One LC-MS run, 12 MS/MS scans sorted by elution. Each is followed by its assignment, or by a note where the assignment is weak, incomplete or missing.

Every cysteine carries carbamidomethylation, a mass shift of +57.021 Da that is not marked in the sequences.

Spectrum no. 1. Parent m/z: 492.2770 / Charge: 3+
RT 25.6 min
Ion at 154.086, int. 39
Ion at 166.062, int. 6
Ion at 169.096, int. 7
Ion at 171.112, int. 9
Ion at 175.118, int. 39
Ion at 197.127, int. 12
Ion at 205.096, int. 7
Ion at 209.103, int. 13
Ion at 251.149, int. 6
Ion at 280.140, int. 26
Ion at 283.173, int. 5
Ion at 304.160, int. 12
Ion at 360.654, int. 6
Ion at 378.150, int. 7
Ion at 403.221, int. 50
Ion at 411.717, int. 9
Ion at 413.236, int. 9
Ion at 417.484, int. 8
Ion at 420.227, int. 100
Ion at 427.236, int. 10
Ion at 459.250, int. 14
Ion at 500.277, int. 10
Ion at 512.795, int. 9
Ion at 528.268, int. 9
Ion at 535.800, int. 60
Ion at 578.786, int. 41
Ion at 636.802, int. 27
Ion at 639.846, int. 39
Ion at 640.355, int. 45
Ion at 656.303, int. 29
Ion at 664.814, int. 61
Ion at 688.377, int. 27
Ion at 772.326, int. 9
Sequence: VPAHAVITRPET(fo)R
Posterior probability: 35%
Precursor neutral mass: 1473.809 Da
Matched peaks: 535.800 y9++; 403.221 y10+++; 639.846 y11++; 175.118 y1+; 688.377 y12++; 280.140 AHA internal; 459.250 y12+++; 197.127 b2+; 304.160 y2+; 500.277 y8++; 512.795 b10-H2O++

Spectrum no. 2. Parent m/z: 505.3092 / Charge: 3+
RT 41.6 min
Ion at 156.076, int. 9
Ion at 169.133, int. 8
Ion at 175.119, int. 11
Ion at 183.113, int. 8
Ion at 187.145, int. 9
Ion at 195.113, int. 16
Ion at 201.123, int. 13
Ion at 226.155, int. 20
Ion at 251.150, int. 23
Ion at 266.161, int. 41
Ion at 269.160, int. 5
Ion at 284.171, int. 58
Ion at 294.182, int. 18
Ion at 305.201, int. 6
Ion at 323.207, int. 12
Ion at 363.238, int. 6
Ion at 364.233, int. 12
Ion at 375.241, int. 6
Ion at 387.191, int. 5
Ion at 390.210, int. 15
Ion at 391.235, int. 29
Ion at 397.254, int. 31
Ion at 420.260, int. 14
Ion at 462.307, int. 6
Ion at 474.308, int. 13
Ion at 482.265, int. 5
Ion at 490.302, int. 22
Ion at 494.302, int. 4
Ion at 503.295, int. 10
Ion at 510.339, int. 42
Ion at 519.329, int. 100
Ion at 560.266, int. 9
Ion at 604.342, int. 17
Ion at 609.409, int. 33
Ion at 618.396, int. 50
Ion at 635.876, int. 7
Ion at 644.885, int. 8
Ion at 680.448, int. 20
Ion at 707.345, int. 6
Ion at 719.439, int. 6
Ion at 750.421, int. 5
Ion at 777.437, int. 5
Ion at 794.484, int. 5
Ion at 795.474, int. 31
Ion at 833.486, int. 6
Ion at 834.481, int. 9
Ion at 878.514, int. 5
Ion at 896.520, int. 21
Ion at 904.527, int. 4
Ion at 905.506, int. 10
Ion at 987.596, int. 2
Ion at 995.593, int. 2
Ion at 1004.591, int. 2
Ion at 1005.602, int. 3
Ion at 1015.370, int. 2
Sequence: KPPPVVTN(deam)AVIIHK
Posterior probability: 99%
PTMs: deamidation on N8 | Theoretical neutral mass: 1512.9028 Da | Precursor error: +2.0 ppm | Precursor neutral mass: 1512.906 Da
Matched peaks: 519.329 b5+; 284.171 y2+; 618.396 b6+; 510.339 y4+; 266.161 y2-H2O+; 609.409 y5+; 795.474 y7+; 397.254 y3+; 391.235 PPPV internal; 251.150 IH internal; 490.302 PPPVV internal; 896.520 y8+; 226.155 b2+; 680.448 y6+; 294.182 PPV internal; 195.113 PP internal; 420.260 b4+; 201.123 VT internal; 323.207 b3+; 364.233 IIH internal; 905.506 b9+; 834.481 b8+; 183.113 VT-H2O internal; 644.885 y12++; 635.876 y12-H2O++; 719.439 b7+; 305.201 b3-H2O+; 878.514 y8-H2O+; 995.593 y9+

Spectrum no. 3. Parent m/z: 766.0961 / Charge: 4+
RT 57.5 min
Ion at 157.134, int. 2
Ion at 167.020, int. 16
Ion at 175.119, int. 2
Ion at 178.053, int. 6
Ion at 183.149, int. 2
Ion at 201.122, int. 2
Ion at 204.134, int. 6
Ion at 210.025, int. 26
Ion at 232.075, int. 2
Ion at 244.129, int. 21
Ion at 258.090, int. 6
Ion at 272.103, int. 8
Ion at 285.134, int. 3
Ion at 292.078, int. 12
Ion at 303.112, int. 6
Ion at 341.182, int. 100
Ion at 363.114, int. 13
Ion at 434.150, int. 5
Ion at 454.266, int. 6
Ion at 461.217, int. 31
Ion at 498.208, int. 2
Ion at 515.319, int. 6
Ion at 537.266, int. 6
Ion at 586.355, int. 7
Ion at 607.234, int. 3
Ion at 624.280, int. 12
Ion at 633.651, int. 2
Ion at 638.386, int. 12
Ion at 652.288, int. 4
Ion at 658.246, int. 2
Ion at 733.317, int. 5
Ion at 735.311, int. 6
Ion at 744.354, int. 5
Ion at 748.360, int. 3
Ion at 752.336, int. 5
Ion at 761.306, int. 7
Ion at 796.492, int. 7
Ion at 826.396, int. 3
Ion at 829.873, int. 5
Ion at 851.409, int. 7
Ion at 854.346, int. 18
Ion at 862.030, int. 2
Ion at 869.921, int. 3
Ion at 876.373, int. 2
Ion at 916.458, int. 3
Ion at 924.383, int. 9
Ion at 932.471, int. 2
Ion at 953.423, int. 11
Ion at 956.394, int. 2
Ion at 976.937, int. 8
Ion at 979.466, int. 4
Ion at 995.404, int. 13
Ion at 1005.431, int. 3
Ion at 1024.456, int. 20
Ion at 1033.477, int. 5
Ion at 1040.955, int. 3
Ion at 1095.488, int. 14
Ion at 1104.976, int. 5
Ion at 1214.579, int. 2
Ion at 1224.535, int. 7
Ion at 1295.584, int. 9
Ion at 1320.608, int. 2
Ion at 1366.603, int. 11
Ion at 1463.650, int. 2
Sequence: KCSCAPGYALGEDGRQCVAQVQYPCGK at M+2
Posterior probability: 80%
Other candidates: KCSCAPGYALGEDGRQ(deam)CVAQVQYPCGK at M+1 (prob. 10%)
The 1 Da shift has two readings: isotope or deamidation.
Precursor neutral mass: 3060.355 Da (M+2 peak)
Matched peaks (first sequence): 461.217 y4+; 1024.456 y18-NH3++; 995.404 b9+; 624.280 y5+; 924.383 b8+; 272.103 b2-NH3+; 761.306 b7+; 851.409 y7+; 735.311 y6-NH3+; 204.134 y2+; 1104.976 b20++; 1033.477 y9-NH3+; 752.336 y6+; 979.466 y8+; 607.234 b5+; 1005.431 b18++; 1040.955 b19++; 498.208 b9++

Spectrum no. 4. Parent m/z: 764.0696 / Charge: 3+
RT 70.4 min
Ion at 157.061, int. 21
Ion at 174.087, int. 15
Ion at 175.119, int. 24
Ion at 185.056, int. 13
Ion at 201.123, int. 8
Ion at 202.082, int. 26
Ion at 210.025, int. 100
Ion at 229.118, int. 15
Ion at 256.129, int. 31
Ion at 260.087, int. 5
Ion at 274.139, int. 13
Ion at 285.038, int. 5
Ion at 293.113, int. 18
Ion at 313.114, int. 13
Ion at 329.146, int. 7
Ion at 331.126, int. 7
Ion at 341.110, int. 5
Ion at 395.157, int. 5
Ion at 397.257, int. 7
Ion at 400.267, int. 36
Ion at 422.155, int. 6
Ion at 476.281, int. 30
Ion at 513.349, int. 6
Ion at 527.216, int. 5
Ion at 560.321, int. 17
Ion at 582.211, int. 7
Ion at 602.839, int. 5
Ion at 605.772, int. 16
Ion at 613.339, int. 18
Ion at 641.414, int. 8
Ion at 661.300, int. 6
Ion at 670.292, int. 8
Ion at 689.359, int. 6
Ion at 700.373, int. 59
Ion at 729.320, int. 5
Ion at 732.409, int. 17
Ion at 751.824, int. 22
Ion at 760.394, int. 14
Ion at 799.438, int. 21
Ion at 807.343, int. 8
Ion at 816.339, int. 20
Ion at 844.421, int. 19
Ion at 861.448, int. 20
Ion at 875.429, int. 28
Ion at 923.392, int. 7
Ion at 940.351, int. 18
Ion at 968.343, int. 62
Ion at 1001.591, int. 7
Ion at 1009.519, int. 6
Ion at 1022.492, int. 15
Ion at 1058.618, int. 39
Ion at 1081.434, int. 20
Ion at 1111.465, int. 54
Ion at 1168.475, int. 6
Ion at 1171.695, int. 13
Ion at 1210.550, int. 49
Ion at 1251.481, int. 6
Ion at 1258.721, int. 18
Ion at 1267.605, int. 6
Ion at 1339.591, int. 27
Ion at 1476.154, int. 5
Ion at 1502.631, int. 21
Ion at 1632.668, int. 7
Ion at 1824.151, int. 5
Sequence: SSVVNSGSNAQSIGFNVQIPKR at M+1
Posterior probability: 80%
Precursor neutral mass: 2289.187 Da (M+1 peak)
Matched peaks: 1058.618 y9+; 400.267 y3+; 256.129 b3-H2O+; 175.119 y1+; 157.061 b2-H2O+; 1258.721 y11+; 274.139 b3+; 1171.695 y10+; 641.414 y5+; 1001.591 y8+; 513.349 y4+

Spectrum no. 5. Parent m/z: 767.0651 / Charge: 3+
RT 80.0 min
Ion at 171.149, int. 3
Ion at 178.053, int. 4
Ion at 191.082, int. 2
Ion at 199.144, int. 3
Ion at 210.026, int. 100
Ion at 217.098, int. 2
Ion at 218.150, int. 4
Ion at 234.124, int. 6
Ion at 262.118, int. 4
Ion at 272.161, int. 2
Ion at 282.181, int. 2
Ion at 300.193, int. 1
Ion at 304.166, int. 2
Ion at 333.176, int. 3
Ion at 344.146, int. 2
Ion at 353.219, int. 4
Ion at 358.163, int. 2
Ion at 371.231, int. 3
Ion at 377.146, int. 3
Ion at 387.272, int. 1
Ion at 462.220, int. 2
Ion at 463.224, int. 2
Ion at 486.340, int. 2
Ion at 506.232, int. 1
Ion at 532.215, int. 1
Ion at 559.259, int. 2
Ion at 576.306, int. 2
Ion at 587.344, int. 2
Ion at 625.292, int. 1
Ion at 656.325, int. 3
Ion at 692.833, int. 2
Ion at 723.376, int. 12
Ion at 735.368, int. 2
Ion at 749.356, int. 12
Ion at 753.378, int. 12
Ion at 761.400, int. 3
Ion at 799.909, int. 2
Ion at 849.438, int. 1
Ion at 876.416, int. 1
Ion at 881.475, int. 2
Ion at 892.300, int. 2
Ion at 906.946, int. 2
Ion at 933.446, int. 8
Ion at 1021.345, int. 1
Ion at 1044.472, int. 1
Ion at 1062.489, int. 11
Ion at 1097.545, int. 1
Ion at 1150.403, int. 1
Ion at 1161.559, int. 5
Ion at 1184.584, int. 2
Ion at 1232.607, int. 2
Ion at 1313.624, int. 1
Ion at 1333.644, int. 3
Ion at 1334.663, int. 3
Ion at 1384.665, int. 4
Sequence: DLEAFNSRVLQDFILICSR at M+3
Posterior probability: 35%
Precursor neutral mass: 2298.173 Da (M+3 peak)
Matched peaks: 933.446 b8+; 358.163 b3+; 576.306 y9++; 881.475 b15++

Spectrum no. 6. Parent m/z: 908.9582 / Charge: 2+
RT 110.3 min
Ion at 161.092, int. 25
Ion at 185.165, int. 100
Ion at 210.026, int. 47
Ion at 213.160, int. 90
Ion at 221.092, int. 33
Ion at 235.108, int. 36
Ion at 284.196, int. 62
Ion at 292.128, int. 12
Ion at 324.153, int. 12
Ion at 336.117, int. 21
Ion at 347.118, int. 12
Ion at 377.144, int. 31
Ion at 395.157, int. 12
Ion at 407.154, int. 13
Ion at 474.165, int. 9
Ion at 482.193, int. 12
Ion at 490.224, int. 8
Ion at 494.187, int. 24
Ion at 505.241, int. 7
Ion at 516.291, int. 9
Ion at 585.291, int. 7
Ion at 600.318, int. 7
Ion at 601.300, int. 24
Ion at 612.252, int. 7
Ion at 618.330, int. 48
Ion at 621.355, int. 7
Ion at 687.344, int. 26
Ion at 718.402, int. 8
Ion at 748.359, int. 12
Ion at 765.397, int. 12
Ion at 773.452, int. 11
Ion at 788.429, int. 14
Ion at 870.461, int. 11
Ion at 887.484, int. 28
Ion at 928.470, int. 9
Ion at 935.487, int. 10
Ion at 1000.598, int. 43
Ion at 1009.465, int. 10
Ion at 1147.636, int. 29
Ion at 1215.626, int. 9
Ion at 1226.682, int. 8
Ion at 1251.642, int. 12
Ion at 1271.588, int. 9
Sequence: LVAVKDFNLFSSDGYAA
Posterior probability: 99%
PTMs: none | Theoretical neutral mass: 1815.9043 Da | Precursor error: -1.4 ppm | Precursor neutral mass: 1815.902 Da
Matched peaks: 185.165 a2+; 213.160 b2+; 284.196 b3+; 1000.598 b9+; 235.108 FS internal; 221.092 GY internal; 377.144 DFN internal; 1147.636 b10+; 887.484 b8+; 161.092 y2+; 336.117 DGY internal; 407.154 DGYA internal; 292.128 GYA internal; 324.153 y3+; 347.118 SSDG internal; 870.461 b8-NH3+; 773.452 b7+; 490.224 DFNL internal; 505.241 KDFN internal

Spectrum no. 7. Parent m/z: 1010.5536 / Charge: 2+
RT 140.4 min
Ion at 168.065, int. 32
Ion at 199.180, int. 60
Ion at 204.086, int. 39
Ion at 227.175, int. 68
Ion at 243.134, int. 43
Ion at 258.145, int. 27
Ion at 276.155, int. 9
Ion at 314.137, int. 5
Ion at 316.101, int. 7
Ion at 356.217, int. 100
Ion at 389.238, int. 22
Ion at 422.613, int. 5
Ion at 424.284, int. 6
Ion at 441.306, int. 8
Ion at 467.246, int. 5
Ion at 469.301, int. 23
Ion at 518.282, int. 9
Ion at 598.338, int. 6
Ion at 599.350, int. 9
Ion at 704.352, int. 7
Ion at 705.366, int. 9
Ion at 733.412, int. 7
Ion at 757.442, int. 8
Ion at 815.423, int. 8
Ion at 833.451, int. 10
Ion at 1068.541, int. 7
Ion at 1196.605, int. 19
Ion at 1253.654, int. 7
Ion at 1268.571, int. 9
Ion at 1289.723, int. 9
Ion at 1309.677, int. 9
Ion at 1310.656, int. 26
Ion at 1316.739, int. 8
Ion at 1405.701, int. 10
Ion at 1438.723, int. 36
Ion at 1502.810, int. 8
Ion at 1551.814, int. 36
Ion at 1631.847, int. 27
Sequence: no reliable match
Precursor neutral mass: 2019.093 Da

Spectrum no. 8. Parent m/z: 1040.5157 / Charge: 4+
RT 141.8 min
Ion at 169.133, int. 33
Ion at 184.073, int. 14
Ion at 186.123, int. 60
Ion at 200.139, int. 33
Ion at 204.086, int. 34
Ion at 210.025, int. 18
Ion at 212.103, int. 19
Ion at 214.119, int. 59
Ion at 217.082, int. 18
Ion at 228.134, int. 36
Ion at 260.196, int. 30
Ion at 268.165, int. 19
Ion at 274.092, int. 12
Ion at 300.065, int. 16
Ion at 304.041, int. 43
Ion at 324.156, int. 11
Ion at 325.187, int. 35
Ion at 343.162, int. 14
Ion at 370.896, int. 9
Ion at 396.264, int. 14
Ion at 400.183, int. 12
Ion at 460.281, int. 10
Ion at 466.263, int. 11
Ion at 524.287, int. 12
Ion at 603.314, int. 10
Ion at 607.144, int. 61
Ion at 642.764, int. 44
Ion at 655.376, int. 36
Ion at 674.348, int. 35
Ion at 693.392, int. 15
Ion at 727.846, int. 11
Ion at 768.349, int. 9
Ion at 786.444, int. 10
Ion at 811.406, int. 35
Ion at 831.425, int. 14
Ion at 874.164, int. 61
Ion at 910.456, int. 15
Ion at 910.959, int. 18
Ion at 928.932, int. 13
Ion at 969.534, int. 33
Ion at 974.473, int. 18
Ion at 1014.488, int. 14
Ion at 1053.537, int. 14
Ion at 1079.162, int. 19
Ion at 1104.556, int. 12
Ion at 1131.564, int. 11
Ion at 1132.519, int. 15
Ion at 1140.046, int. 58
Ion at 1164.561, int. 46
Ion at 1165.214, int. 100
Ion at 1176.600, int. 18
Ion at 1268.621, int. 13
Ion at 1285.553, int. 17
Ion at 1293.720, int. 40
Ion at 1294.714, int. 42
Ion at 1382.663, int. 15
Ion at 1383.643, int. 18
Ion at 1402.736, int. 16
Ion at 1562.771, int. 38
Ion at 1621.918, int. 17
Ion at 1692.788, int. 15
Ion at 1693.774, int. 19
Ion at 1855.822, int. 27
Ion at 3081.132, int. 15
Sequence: NVITNIGSAYNPSTGVFAAPVAGVYYFNFFYHAGGNEVK at M+3
Posterior probability: 85%
Other candidates: NVITNIGSAYN(deam)PSTGVFAAPVAGVYYFNFFYHAGGNEVK at M+2 (prob. 5%)
The 1 Da shift has two readings: isotope or deamidation.
PTMs: none | Theoretical neutral mass: 4155.0167 Da | Precursor neutral mass: 4158.034 Da (M+3 peak)
Matched peaks (first sequence): 186.123 a2+; 214.119 b2+; 1140.046 y20++; 228.134 VAG internal; 655.376 b6+; 811.406 y8+; 674.348 y7+; 325.187 PVAG internal; 1855.822 y15+; 268.165 APV internal; 974.473 y9+; 1692.788 y14+; 1382.663 y12+; 343.162 NEV internal; 1268.621 y11+; 524.287 b5-H2O+; 400.183 NPST internal; 603.314 y6+

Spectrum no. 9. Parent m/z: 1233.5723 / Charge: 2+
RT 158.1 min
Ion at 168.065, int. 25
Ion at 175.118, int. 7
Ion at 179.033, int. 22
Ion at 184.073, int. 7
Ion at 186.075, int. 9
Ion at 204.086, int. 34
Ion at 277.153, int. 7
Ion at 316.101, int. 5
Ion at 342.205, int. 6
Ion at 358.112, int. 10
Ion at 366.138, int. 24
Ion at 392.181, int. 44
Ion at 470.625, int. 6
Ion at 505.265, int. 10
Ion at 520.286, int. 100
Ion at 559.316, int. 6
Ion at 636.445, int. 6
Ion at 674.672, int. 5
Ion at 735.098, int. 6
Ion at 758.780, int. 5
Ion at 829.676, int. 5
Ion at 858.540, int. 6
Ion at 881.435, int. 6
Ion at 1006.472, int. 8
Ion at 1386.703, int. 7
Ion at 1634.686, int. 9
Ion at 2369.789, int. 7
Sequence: YLDLINVMSYDMGGAWDPFTR at M+2
Posterior probability: 85%
PTMs: none | Theoretical neutral mass: 2463.1239 Da | Precursor neutral mass: 2465.130 Da (M+2 peak)
Matched peaks: 520.286 y4+; 392.181 b3+; 505.265 b4+; 1006.472 y9+; 175.118 y1+; 277.153 b2+

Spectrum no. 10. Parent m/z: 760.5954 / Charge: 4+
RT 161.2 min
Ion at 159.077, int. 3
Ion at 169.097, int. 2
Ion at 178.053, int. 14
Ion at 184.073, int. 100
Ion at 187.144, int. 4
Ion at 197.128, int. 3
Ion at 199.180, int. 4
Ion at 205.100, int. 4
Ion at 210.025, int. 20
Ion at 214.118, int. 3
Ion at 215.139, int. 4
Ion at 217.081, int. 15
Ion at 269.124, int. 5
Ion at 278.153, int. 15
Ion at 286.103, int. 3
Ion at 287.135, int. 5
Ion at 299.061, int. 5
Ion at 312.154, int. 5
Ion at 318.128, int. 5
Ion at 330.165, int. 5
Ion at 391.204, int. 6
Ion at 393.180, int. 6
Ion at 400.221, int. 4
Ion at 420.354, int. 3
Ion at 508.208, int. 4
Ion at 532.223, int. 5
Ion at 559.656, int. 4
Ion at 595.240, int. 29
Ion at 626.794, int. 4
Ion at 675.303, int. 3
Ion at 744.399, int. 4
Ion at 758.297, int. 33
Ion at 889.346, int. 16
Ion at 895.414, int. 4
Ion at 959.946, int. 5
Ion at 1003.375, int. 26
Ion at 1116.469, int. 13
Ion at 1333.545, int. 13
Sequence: ASQLSSELDTLITDTMSELNMYSDDMK at M+1
Posterior probability: 90%
PTMs: none | Theoretical neutral mass: 3037.3454 Da | Precursor neutral mass: 3038.352 Da (M+1 peak)
Matched peaks: 758.297 y6+; 595.240 y5+; 1003.375 y8+; 889.346 y7+; 278.153 y2+; 1116.469 y9+; 393.180 y3+; 312.154 SEL-H2O internal; 287.135 b3+; 318.128 TDT internal; 330.165 SEL internal; 269.124 b3-H2O+; 400.221 b4+; 508.208 y4+; 159.077 b2+

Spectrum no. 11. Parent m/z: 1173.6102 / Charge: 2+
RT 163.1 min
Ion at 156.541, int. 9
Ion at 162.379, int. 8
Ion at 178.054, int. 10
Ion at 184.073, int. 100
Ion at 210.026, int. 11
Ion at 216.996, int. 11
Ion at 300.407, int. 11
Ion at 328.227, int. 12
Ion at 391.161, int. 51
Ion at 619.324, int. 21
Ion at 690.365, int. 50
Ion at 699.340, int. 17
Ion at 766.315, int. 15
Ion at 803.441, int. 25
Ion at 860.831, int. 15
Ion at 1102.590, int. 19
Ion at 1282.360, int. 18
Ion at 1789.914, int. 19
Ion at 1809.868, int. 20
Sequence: FDQIAALENELDALIATIEEK
Posterior probability: 90%
PTMs: none | Theoretical neutral mass: 2345.2002 Da | Precursor error: +2.4 ppm | Precursor neutral mass: 2345.206 Da
Matched peaks: 391.161 b3+; 690.365 y6+; 803.441 y7+; 619.324 y5+; 1102.590 y10+

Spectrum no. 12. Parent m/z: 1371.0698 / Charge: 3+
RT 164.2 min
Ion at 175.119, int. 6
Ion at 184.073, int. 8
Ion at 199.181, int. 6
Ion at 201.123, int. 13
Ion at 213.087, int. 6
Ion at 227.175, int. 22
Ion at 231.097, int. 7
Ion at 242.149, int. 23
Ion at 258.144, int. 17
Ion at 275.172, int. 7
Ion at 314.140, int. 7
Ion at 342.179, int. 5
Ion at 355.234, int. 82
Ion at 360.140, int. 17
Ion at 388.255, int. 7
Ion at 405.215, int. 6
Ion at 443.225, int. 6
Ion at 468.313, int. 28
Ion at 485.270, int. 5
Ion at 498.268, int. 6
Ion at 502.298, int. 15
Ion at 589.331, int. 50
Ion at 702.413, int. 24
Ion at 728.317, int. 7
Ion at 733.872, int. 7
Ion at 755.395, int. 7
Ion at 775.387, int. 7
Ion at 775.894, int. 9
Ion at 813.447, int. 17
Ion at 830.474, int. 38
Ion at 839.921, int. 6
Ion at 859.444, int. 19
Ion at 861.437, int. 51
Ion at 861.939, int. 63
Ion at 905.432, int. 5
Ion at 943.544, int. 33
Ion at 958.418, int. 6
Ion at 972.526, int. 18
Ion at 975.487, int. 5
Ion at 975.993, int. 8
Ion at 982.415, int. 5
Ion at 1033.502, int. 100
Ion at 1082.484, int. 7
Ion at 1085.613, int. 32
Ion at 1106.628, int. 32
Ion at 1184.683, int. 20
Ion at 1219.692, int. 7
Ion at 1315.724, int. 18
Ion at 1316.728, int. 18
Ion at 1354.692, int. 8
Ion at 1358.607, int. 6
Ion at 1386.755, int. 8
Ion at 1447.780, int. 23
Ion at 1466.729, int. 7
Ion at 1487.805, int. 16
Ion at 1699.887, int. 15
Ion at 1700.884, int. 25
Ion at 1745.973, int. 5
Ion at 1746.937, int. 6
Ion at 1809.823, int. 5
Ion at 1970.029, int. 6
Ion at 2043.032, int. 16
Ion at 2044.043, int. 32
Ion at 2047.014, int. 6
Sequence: ILQLPDNNTNTELTEEILALQNAINNLYIQISNLQK at M+2
Posterior probability: 70%
Other candidates: ILQLPDNNTNTELTEEILALQN(deam)AINNLYIQISNLQK at M+1 (prob. 15%)
The 1 Da shift has two readings: isotope or deamidation.
Precursor neutral mass: 4110.188 Da (M+2 peak)
Matched peaks (first sequence): 355.234 b3+; 589.331 y5+; 830.474 y7+; 1106.628 y9+; 468.313 b4+; 702.413 y6+; 1447.780 y12+; 242.149 LQ internal; 227.175 b2+; 1316.728 y11-NH3+; 1315.724 y11-H2O+; 360.140 TEE internal; 258.144 y2-NH3+; 813.447 y7-NH3+; 502.298 y4+; 201.123 IS internal; 1219.692 y10+; 275.172 y2+; 388.255 y3+; 231.097 TE internal; 213.087 PD internal; 443.225 QISN internal; 199.181 a2+; 405.215 YIQ internal; 485.270 y4-NH3+; 1745.973 y15+; 342.179 INN internal

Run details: The material is from Salmo salar. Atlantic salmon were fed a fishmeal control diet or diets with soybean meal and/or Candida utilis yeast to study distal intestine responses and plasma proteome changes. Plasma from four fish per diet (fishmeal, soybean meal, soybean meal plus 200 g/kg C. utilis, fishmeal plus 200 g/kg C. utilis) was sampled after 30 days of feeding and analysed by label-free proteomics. Sample details: material: blood plasma. Proteins were cut into peptides with trypsin. Which instrument? Q Exactive.